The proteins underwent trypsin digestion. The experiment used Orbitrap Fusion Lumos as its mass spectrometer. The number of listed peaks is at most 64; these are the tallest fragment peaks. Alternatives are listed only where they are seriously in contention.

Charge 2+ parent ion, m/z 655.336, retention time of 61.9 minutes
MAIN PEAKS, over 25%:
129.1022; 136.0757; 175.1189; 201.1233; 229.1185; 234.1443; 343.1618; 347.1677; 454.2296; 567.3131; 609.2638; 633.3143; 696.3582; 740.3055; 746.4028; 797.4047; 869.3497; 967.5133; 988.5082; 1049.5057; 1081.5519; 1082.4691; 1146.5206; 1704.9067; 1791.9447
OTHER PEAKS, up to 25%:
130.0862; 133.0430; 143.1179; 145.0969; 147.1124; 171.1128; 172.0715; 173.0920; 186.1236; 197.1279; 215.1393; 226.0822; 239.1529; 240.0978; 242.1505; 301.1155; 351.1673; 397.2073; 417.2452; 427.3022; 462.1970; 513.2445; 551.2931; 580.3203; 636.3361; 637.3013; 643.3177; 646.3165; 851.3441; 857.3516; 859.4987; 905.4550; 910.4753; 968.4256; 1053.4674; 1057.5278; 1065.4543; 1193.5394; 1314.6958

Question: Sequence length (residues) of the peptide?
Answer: 12 residues long.

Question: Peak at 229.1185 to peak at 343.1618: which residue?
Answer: A residue mass of 114.0429, that of asparagine (N), matches the observed gap of 114.0433.

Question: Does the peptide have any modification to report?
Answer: No, none.

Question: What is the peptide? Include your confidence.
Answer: VENGLTELGYSK
Confidence: near certain, 99%

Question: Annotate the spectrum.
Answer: a2 = 201.1233, y7 = 797.4047, b2 = 229.1185, y10 = 1081.5519, y4 = 454.2296, y1-H2O = 129.1022, y5 = 567.3131, b3 = 343.1618, imm Y = 136.0757, y9 = 967.5133, y6 = 696.3582, b11-NH3 = 1146.5206, y2 = 234.1443, y1 = 147.1124, y3 = 397.2073, y8 = 910.4753, y1-NH3 = 130.0862, int(ENG) = 301.1155
Probably mixed in: VENVEMFDGDR/2 at m/z 655.79, with y1 = 175.1189, y3 = 347.1677, y4 = 462.1970, y5 = 609.2638, y6 = 740.3055, y7 = 869.3497